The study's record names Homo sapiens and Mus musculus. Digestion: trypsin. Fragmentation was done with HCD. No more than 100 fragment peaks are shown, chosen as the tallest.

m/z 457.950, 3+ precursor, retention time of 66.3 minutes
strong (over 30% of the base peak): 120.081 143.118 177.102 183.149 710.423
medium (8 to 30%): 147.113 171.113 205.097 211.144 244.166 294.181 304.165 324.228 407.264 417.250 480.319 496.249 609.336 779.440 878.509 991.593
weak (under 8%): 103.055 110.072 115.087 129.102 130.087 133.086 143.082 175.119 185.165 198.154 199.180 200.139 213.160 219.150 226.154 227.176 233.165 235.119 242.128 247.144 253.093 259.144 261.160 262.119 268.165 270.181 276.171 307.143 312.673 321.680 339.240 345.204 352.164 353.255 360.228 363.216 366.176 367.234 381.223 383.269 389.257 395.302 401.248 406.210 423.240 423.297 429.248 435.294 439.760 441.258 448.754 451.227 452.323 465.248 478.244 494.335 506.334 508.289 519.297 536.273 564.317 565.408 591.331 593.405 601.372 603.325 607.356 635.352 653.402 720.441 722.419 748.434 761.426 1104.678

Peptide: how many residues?
Residues: 13.

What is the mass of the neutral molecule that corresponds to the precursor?
The value is 1370.828 Da, the product of (m/z − 1.00728) and 3.

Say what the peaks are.
110.072: imm. H | 129.102: y1-H2O | 130.087: y1-NH3 | 143.118: a2 | 147.113: y1 | 171.113: b2 | 226.154: y2-H2O | 244.166: y2 | 268.165: b3 | 270.181: int(LVG) | 324.228: int(IPI) | 363.216: y3-H2O | 366.176: int(LDH) | 381.223: y3 | 401.248: y11(3+) | 423.297: int(PILV) | 439.760: y8(2+) | 478.244: y4-H2O | 480.319: int(PILVG) | 494.335: b5 | 496.249: y4 | 565.408: a6 | 591.331: y5-H2O | 593.405: b6 | 601.372: y11(2+) | 609.336: y5 | 722.419: y6 | 761.426: y7-H2O | 779.440: y7 | 878.509: y8 | 991.593: y9 | 1104.678: y10

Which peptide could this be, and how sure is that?
* GIPILVGLLDHPK [0.99]